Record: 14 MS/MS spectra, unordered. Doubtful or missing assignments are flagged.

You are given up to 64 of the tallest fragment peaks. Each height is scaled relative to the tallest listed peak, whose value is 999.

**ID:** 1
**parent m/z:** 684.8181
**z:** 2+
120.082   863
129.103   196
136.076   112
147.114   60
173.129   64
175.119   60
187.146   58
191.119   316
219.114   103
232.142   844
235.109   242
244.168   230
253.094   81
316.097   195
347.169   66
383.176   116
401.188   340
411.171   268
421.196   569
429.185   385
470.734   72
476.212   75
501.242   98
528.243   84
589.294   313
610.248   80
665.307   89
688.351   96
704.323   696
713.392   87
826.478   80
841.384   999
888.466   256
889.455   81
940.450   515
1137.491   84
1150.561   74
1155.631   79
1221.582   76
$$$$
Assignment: C(+39.99)ATIVHDLEDGR - favoured
Explained peaks:
y1: 175.119
y2: 232.142
y3: 347.169
y4: 476.212
y5: 589.294
y6: 704.323
y7: 841.384
y7^2: 421.196
y8: 940.450
y8^2: 470.734
b3: 316.097
b4: 429.185
b5: 528.243
b6: 665.307
b10: 1137.491
b4-18: 411.171
a4: 401.188
int. HD: 253.094

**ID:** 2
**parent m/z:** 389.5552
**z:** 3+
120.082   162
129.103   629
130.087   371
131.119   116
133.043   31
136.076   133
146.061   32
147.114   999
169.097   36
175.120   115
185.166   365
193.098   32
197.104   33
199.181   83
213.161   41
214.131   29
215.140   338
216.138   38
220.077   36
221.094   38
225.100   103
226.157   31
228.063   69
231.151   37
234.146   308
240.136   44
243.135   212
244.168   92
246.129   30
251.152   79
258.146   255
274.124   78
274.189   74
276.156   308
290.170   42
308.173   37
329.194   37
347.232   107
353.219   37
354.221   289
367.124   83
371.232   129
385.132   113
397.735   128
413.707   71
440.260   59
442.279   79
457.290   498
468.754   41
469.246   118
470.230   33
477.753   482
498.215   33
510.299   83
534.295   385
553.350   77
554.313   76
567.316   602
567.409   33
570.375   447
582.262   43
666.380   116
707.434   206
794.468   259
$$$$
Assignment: VLC(+57.02)SHLGRPK - secure
Explained peaks:
y1: 147.114
y2: 244.168
y4: 457.290
y5: 570.375
y6: 707.434
y6^2: 354.221
y7: 794.468
y7^2: 397.735
y8^2: 477.753
y9^2: 534.295
b2: 213.161
y1-18: 129.103
y1-17: 130.087
y2-18: 226.157
y4-17: 440.260
y5-17: 553.350
a2: 185.166
int. SH-28: 197.104
int. GR: 214.131
int. SH: 225.100
int. LC(+57.02)-28: 246.129
int. HL: 251.152
int. LC(+57.02): 274.124
int. HLG: 308.173
int. C(+57.02)SH: 385.132
int. LC(+57.02)SH: 498.215
imm. C(cam): 133.043

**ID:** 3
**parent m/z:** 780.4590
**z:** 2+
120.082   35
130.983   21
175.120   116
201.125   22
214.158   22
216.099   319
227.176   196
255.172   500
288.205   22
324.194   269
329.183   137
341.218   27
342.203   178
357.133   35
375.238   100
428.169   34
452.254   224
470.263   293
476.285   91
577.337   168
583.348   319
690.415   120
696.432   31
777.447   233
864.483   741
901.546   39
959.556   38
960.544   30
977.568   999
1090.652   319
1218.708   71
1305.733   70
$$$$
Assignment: (+27.99)-LISQIISSLTTSLR - probable
Explained peaks:
y1: 175.120
y2: 288.205
y3: 375.238
y4: 476.285
y5: 577.337
y6: 690.415
y7: 777.447
y8: 864.483
y9: 977.568
y10: 1090.652
y11: 1218.708
y12: 1305.733
b2: 255.172
b3: 342.203
b4: 470.263
b5: 583.348
b6: 696.432
y9-18: 959.556
y9-17: 960.544
b3-18: 324.194
b4-18: 452.254
a2: 227.176
int. IS: 201.125
int. SQ: 216.099
int. ISQ: 329.183

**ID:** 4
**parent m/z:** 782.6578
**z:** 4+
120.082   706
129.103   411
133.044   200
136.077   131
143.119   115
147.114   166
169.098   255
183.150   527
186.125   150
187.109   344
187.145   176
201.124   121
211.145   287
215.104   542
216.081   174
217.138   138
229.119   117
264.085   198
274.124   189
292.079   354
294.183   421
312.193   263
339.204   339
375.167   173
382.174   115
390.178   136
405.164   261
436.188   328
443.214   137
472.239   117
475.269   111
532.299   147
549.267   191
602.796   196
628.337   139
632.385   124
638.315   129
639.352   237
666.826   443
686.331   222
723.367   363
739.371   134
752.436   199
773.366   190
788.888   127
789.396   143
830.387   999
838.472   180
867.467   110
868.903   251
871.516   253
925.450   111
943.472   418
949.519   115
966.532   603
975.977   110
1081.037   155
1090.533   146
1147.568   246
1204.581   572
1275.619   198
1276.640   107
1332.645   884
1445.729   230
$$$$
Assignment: VDLDGKPIQPLTIC(+57.02)MIGAGGFIGSHLC(+57.02)EK picked at isotope +1 - secure
Explained peaks:
y1: 147.114
y3: 436.188
y4: 549.267
y5: 686.331
y6: 773.366
y7: 830.387
y8: 943.472
y8^2: 472.239
y9: 1090.533
y10: 1147.568
y11: 1204.581
y11^2: 602.796
y12: 1275.619
y12^2: 638.315
y13: 1332.645
y13^2: 666.826
y14: 1445.729
y14^2: 723.367
y15^2: 788.888
y16^2: 868.903
y17^2: 925.450
y18^2: 975.977
y20^2: 1081.037
b2: 215.104
b4: 443.214
b6: 628.337
b8: 838.472
b9: 966.532
b10^2: 532.299
y1-18: 129.103
a2: 187.109
int. PI-28: 183.150
int. GK: 186.125
int. DL-28: 201.124
int. PI: 211.145
int. DL: 229.119
int. C(+57.02)M-28: 264.085
int. IC(+57.02): 274.124
int. C(+57.02)M: 292.079
int. PLT-18: 294.183
int. PLT: 312.193
int. PIQ: 339.204
int. IC(+57.02)M: 405.164
imm. F: 120.082
imm. C(cam): 133.044
y15^2 isotope: 789.396

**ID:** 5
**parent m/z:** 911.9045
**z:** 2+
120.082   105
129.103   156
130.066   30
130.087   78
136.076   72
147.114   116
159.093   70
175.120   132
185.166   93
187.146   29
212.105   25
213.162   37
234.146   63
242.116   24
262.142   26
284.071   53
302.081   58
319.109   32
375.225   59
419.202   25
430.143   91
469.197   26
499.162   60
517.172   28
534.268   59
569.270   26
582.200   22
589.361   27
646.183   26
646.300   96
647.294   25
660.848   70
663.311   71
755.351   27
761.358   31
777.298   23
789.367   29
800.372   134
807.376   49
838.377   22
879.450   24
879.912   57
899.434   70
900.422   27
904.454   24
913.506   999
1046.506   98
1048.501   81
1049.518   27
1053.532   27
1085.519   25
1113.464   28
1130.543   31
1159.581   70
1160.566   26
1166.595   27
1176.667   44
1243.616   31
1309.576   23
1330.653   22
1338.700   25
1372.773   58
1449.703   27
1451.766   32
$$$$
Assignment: C(+39.99)SAQSM(+15.99)LFVHENWSK - favoured
Explained peaks:
y1: 147.114
y2: 234.146
y4: 534.268
y5: 663.311
y6: 800.372
y7: 899.434
y8: 1046.506
y9: 1159.581
y12^2: 761.358
b3: 302.081
b4: 430.143
b5: 517.172
b7: 777.298
y1-18: 129.103
y1-17: 130.087
b3-18: 284.071
b5-18: 499.162
imm. F: 120.082
imm. W: 159.093

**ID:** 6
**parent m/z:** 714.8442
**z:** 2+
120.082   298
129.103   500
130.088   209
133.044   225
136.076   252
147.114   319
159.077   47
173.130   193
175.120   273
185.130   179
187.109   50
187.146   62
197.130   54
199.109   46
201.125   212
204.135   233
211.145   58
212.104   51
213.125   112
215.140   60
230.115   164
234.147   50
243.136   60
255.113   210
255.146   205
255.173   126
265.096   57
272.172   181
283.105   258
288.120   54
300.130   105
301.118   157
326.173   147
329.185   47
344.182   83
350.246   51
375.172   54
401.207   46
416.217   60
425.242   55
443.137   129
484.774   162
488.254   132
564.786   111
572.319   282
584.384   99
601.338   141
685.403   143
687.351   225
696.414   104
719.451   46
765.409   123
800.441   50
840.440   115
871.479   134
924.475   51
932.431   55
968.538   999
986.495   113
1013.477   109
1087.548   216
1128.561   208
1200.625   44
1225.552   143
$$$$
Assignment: (+27.99)-NGTC(+57.02)PWLRPDGK - probable
Explained peaks:
y1: 147.114
y2: 204.135
y4: 416.217
y5: 572.319
y6: 685.403
y7: 871.479
y8: 968.538
y8^2: 484.774
y9: 1128.561
y9^2: 564.786
b3: 301.118
b8: 1013.477
b10: 1225.552
y1-18: 129.103
y1-17: 130.088
y2-17: 187.109
b3-18: 283.105
b4-18: 443.137
int. PWLRPD: 765.409
imm. C(cam): 133.044

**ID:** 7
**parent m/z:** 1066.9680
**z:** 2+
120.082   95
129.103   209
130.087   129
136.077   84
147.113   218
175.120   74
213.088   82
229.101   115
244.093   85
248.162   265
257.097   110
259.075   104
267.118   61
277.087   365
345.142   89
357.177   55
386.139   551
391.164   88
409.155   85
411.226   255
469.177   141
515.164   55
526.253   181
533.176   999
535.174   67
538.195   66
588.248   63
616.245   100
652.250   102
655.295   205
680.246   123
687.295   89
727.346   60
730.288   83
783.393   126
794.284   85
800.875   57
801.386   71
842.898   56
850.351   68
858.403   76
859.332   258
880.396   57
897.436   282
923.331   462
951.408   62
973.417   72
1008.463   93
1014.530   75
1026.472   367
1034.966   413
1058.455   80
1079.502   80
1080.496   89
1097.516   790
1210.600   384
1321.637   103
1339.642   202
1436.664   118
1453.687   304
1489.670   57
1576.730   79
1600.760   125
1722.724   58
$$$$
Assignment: C(+39.99)IEM(+15.99)FNEIAENKEDYTK - favoured
Explained peaks:
y1: 147.113
y2: 248.162
y3: 411.226
y4: 526.253
y5: 655.295
y6: 783.393
y7: 897.436
y8: 1026.472
y9: 1097.516
y10: 1210.600
y11: 1339.642
y12: 1453.687
y12^2: 727.346
y13: 1600.760
y13^2: 800.875
b2: 257.097
b3: 386.139
b4: 533.176
b5: 680.246
b6: 794.284
b7: 923.331
b14: 1722.724
y1-18: 129.103
y1-17: 130.087
y8-18: 1008.463
y9-18: 1079.502
y9-17: 1080.496
y11-18: 1321.637
y12-17: 1436.664
b4-64: 469.177
b4-18: 515.164
b5-64: 616.245
b6-64: 730.288
b7-64: 859.332
a2: 229.101
a5: 652.250
precursor-64^2: 1034.966
precursor-17^2: 1058.455
int. NE: 244.093
int. EM(+15.99)-18: 259.075
int. EM(+15.99): 277.087
int. NEI: 357.177
int. FNE: 391.164
int. M(+15.99)FN: 409.155
int. EM(+15.99)FN: 538.195
imm. F: 120.082
imm. Y: 136.077

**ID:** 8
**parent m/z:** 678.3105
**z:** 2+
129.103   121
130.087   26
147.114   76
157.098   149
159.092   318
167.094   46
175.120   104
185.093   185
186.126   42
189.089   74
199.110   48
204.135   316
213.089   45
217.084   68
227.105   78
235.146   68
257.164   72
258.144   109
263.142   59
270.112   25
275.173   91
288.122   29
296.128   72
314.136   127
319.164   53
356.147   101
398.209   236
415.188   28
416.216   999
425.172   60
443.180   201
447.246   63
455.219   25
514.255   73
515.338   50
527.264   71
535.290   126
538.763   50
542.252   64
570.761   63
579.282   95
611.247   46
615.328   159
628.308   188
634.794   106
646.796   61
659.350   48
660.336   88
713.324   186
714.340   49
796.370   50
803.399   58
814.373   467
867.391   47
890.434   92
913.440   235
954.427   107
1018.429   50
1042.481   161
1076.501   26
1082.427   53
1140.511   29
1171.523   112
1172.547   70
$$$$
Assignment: SPEEVTGEEH(+57.02)GK - favoured
Explained peaks:
y1: 147.114
y2: 204.135
y4: 527.264
y6: 713.324
y7: 814.373
y8: 913.440
y9: 1042.481
y10: 1171.523
y11^2: 634.794
b2: 185.093
b3: 314.136
b4: 443.180
b5: 542.252
y1-18: 129.103
y1-17: 130.087
y2-18: 186.126
y7-18: 796.370
b3-18: 296.128
b4-18: 425.172
a2: 157.098
a5: 514.255
int. PE-28: 199.110
int. PE: 227.105
int. VTG: 258.144
int. TGE-18: 270.112
int. TGE: 288.122
int. PEE: 356.147
int. PEEV: 455.219

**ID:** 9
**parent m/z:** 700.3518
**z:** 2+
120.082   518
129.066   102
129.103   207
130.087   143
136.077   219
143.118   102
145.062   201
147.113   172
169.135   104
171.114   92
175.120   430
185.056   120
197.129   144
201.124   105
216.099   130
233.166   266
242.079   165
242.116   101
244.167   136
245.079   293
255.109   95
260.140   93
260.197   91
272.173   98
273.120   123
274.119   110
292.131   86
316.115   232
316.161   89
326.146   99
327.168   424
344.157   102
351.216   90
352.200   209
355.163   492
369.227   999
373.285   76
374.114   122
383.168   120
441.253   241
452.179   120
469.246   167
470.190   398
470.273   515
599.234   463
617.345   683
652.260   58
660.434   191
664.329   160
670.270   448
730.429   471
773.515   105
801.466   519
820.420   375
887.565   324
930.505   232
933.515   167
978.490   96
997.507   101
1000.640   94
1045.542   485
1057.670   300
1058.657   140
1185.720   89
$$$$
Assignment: SN(-17.03)GIDEALFTPPR - favoured
Explained peaks:
y1: 175.120
y2: 272.173
y3: 369.227
y4: 470.273
y5: 617.345
y6: 730.429
y7: 801.466
y8: 930.505
y9: 1045.542
b2: 185.056
b3: 242.079
b4: 355.163
b5: 470.190
b6: 599.234
b7: 670.270
y3-18: 351.216
y3-17: 352.200
b5-18: 452.179
b7-18: 652.260
a4: 327.168
int. GI-28: 143.118
int. GI: 171.114
int. DE: 245.079
int. DEA: 316.115
imm. F: 120.082

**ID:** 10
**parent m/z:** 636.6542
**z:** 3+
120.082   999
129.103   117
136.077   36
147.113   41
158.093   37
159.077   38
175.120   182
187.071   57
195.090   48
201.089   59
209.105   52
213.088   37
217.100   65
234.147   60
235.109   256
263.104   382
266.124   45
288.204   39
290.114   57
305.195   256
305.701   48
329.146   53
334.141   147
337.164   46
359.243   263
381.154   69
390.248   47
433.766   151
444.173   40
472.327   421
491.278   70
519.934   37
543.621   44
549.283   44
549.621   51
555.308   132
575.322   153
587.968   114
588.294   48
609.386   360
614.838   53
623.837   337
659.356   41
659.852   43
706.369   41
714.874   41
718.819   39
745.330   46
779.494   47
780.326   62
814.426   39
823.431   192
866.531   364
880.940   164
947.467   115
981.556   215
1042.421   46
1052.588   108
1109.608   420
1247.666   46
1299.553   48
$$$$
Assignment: FDAEQAHGAN(+0.98)SGIHIALR - secure
Explained peaks:
y1: 175.120
y2: 288.204
y3: 359.243
y4: 472.327
y5: 609.386
y5^2: 305.195
y7: 779.494
y7^2: 390.248
y8: 866.531
y8^2: 433.766
y9: 981.556
y9^2: 491.278
y10: 1052.588
y11: 1109.608
y11^2: 555.308
y12^2: 623.837
y13^2: 659.356
y16^2: 823.431
y16^3: 549.283
y17^2: 880.940
b2: 263.104
b3: 334.141
b10: 1042.421
b13: 1299.553
b14^2: 718.819
y1-17: 158.093
y12-18^2: 614.838
y14-17^2: 714.874
y16-18^2: 814.426
a2: 235.109
int. DA-28: 159.077
int. DA: 187.071
int. HG: 195.090
int. AE: 201.089
int. AH: 209.105
int. AHG: 266.124
int. AEQ: 329.146
int. QAH: 337.164
int. HGAN(+0.98): 381.154
int. DAEQ: 444.173
imm. F: 120.082
y16^3 isotope: 549.621
y13^2 isotope: 659.852

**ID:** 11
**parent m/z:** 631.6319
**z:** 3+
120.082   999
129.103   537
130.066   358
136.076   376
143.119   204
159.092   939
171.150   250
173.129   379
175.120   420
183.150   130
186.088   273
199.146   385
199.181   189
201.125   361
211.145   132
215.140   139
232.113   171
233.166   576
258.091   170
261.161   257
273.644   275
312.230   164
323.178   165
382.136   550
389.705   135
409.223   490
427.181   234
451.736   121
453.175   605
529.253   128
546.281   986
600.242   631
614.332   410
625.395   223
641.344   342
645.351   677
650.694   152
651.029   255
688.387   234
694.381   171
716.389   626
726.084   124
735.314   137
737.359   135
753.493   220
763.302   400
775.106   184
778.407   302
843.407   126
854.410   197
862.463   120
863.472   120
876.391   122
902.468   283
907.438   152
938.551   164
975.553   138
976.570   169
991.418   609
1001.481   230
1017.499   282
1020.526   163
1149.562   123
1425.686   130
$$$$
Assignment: S(+27.99)EHAFYLDWAVHSFR - uncertain; or (+27.99)-SEHAFYLDWAVHSFR - outside chance
Localization is not certain.
Explained peaks, assuming the first:
y1: 175.120
y3: 409.223
y4: 546.281
y4^2: 273.644
y5: 645.351
y5^2: 323.178
y6: 716.389
y7: 902.468
y7^2: 451.736
y8: 1017.499
b3: 382.136
b4: 453.175
b5: 600.242
b6: 763.302
b7: 876.391
b8: 991.418
y4-17: 529.253
a6: 735.314
imm. F: 120.082
imm. Y: 136.076
imm. W: 159.092

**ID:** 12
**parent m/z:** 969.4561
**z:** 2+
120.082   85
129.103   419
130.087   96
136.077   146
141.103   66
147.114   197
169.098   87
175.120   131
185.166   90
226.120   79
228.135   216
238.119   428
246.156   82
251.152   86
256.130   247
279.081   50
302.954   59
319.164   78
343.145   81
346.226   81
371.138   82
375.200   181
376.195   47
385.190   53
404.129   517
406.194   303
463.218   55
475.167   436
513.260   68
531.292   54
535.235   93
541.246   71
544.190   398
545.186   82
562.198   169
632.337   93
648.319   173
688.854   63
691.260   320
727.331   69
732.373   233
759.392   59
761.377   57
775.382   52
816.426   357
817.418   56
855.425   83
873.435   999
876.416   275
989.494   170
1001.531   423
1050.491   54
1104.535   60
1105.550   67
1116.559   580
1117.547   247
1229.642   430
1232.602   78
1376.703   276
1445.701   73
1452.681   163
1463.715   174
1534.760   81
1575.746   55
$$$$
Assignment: C(+39.99)YPASFIDKPQLESGDK - favoured
Explained peaks:
y1: 147.114
y3: 319.164
y4: 406.194
y5: 535.235
y6: 648.319
y8: 873.435
y9: 1001.531
y10: 1116.559
y11: 1229.642
y12: 1376.703
y12^2: 688.854
y13: 1463.715
y13^2: 732.373
y14: 1534.760
y15^2: 816.426
b3: 404.129
b4: 475.167
b5: 562.198
y1-18: 129.103
y1-17: 130.087
y8-18: 855.425
y13-18: 1445.701
y14-17^2: 759.392
b5-18: 544.190
b6-18: 691.260
a2: 279.081
int. PA-28: 141.103
int. PA: 169.098
int. PQ: 226.120
int. PAS-18: 238.119
int. PAS: 256.130
int. SFID: 463.218
imm. F: 120.082
imm. Y: 136.077

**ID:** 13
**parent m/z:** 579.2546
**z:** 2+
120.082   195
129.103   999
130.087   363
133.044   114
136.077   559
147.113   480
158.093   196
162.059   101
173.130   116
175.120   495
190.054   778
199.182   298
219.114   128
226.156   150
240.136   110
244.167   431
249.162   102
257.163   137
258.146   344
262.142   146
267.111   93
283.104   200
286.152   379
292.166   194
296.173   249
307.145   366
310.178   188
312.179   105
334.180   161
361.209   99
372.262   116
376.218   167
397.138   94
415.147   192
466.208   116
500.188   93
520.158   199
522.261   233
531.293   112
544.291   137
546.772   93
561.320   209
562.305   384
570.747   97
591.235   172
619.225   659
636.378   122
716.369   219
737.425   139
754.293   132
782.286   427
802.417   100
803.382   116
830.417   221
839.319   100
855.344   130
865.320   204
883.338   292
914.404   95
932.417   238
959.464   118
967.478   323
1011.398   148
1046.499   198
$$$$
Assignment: M(+15.99)TE(-18.01)C(+57.02)VYTQK - uncertain; or M(+15.99)T(-18.01)EC(+57.02)VYTQK - outside chance
Localization is not certain.
Explained peaks, assuming the first:
y1: 147.113
y3: 376.218
b4: 520.158
b5: 619.225
b6: 782.286
b7: 883.338
b8: 1011.398
y1-18: 129.103
y1-17: 130.087
y2-18: 257.163
y2-17: 258.146
y4-17: 522.261
b7-18: 865.320
a6: 754.293
a7: 855.344
precursor-17^2: 570.747
imm. C(cam): 133.044
imm. Y: 136.077

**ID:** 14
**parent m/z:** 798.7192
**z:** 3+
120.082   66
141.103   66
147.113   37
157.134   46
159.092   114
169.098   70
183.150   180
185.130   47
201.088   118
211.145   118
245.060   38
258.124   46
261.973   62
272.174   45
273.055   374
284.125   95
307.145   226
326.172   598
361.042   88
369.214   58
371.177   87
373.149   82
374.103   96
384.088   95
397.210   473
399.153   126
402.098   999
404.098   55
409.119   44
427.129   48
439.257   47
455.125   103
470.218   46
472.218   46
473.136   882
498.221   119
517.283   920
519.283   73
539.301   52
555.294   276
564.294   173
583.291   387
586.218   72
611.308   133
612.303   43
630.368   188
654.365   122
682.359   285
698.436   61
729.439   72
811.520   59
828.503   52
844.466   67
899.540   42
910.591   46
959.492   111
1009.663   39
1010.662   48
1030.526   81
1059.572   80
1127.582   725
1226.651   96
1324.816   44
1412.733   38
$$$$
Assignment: C(+39.99)EEAIPLDAWVPADDVLPLC(+57.02)K - favoured
Explained peaks:
y1: 147.113
y2: 307.145
y4: 517.283
y5: 630.368
y6: 729.439
y7: 844.466
y8: 959.492
y9: 1030.526
y10: 1127.582
y10^2: 564.294
y11: 1226.651
y12: 1412.733
b2: 273.055
b3: 402.098
b4: 473.136
b5: 586.218
y10-18^2: 555.294
b3-18: 384.088
b4-18: 455.125
a2: 245.060
a3: 374.103
int. PA-28: 141.103
int. AI-28: 157.134
int. PA: 169.098
int. IP-28: 183.150
int. AI: 185.130
int. EA: 201.088
int. IP: 211.145
int. AW: 258.124
int. PAD: 284.125
int. PLD: 326.172
int. PLC(+57.02): 371.177
int. PLDA: 397.210
int. PADD: 399.153
int. IPLD: 439.257
int. DAWV: 472.218
int. PADDV: 498.221
int. PLDAW: 583.291
int. PADDVL: 611.308
int. PLDAWV: 682.359
imm. W: 159.092

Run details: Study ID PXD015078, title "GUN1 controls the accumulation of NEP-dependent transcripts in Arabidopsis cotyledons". The specimen is from Arabidopsis thaliana. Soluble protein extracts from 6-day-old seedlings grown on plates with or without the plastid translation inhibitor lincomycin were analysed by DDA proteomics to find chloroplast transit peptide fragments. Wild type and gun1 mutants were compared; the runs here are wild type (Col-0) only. Cleavage enzyme: trypsin. MS instrument: Q Exactive.